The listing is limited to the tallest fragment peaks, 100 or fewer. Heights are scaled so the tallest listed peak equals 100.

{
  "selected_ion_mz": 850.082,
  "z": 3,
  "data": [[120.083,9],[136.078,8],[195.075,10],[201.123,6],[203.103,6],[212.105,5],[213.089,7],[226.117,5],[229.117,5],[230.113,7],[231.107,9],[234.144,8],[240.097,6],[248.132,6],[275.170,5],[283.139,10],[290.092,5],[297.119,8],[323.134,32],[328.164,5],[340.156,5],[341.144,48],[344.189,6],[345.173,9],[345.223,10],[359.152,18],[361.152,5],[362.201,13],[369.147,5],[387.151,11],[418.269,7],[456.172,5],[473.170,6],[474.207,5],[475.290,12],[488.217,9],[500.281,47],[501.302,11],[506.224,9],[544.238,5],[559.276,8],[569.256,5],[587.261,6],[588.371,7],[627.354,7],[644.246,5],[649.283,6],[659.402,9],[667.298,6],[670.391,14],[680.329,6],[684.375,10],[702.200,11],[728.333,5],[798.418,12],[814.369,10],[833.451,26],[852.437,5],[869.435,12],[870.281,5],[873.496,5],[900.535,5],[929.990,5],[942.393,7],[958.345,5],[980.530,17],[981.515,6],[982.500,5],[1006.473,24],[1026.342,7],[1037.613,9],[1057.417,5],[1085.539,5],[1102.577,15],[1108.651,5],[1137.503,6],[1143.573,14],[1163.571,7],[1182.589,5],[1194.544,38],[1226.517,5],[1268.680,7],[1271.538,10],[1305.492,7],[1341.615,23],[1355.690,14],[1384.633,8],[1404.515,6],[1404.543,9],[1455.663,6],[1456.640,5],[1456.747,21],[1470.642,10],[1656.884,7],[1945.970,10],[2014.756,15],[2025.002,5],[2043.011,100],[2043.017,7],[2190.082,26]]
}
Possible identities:
1) ETQFPSSDSLTSC[+57.0215]AHQLALLQSK (0.99)
Molecular formula: C108H174N30O39S
Calculated mass: 2547.2275 Da
Cleavages seen: 15 of 22
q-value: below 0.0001
Explained peaks: 120.083 = imm(F); 203.103 = a2+; 213.089 = b2-H2O+; 234.144 = y2+; 341.144 = b3-H2O+; 344.189 = y3-H2O+; 345.173 = y3-NH3+; 359.152 = b3+; 362.201 = y3+; 387.151 = int. PSSD; 475.290 = y4+; 488.217 = b4-H2O+; 506.224 = b4+; 588.371 = y5+; 659.402 = y6+; 900.535 = y8+; 1037.613 = y9+; 1108.651 = y10+; 1268.680 = y11+; 1355.690 = y12+; 1456.747 = y13+; 1656.884 = y15+; 1945.970 = y18+; 2025.002 = y19-H2O+; 2043.017 = y19+; 2190.082 = y20+

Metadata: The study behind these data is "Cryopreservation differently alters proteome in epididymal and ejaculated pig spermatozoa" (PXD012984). Organism: Sus scrofa domesticus. Recorded for this sample: material: spermatozoa. Protease used: trypsin. Which instrument? TripleTOF 5600.